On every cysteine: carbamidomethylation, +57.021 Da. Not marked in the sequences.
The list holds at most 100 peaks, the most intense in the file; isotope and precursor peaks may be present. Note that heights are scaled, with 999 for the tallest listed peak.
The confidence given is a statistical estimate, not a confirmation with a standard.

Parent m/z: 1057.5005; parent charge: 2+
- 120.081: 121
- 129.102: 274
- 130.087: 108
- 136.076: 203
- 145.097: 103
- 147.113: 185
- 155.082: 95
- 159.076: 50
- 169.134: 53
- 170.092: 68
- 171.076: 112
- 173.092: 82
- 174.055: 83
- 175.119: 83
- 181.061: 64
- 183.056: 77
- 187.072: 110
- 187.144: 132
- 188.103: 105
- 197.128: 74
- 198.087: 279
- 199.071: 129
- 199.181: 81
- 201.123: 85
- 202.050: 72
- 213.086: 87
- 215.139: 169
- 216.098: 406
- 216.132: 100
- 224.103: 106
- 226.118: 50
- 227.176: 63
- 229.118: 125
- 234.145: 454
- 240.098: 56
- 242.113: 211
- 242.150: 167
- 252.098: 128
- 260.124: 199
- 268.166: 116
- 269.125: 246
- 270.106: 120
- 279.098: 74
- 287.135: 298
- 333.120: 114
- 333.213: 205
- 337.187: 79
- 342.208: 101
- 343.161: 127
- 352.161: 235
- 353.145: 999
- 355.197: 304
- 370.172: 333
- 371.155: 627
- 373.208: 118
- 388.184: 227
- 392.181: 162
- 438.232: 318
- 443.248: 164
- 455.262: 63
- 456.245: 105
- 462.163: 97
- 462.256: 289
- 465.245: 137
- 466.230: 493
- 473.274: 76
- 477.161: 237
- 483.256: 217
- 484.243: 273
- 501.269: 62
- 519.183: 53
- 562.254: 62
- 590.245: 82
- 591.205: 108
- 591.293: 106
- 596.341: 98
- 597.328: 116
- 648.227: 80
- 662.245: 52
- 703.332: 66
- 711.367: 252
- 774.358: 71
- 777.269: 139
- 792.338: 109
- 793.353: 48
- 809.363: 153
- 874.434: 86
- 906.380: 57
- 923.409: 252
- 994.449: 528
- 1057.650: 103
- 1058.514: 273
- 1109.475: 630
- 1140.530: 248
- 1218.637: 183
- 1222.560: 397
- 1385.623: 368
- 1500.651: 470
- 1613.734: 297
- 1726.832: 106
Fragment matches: y(1) at 147.113; y(2) at 234.145; y(3) at 333.213; y(4) at 462.256; y(5) at 591.293; y(6) at 809.363; y(7) at 923.409; y(8) at 994.449; y(9) at 1109.475; y(10) at 1222.560; y(11) at 1385.623; y(12) at 1500.651; y(13) at 1613.734; y(14) at 1726.832; b(2) at 216.098; b(3) at 287.135; b(4) at 388.184; b(5) at 501.269; y(1)-H2O at 129.102; y(1)-NH3 at 130.087; y(2)-H2O at 216.132; y(6)-NH3 at 792.338; y(7)-NH3 at 906.380; b(2)-H2O at 198.087; b(2)-NH3 at 199.071; b(3)-H2O at 269.125; b(3)-NH3 at 270.106; b(4)-H2O at 370.172; b(4)-NH3 at 371.155; b(5)-H2O at 483.256; b(5)-NH3 at 484.243; b(6)-H2O at 596.341; b(6)-NH3 at 597.328; b(7)-H2O at 711.367; b(8)-H2O at 874.434; a(2) at 188.103; a(5) at 473.274; int. AT-CO at 145.097; int. AT-H2O at 155.082; int. SA at 159.076; int. AT at 173.092; int. DA at 187.072; int. TL-CO at 187.144; int. TL-H2O at 197.128; int. LL-CO at 199.181; int. LD-CO at 201.123; int. TL at 215.139; int. LL at 227.176; int. LD at 229.118; int. SAT-H2O at 242.113; int. SAT at 260.124; int. DY at 279.098; int. NW(diox) at 333.120; int. LLD at 342.208; int. SATL at 373.208; int. LDY at 392.181; int. TLLD at 443.248; int. NW(diox)E at 462.163; int. W(diox)EE at 477.161; int. DANW(diox) at 519.183; int. NW(diox)EE at 591.205; imm(Y) at 136.076; y(6)-NH3 M+1 at 793.353
Sequence: QSATLLDYIDANW(diox)EEVSK
Assignment confidence: 0.90
Other possibilities: none close
Mods: dioxidation on W13; Formula: C92H140N22O35; Error: +0.6 ppm; Share of listed intensity explained: 68%; Bonds covered: 16 of 17; Order not fixed by the main ion series: Q1-S2

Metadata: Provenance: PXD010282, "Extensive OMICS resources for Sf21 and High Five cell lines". Species listed for the study: Spodoptera frugiperda and Trichoplusia ni. Sample conditions: strain: Sf21; material: cells; extract: tryptic peptides, high pH reversed-phase prefractionated; method: MaxQuant Andromeda peak list, HCD FTMS. Protease used: trypsin. Fragment peaks have been charge-reduced to 1+ wherever their charge could be determined.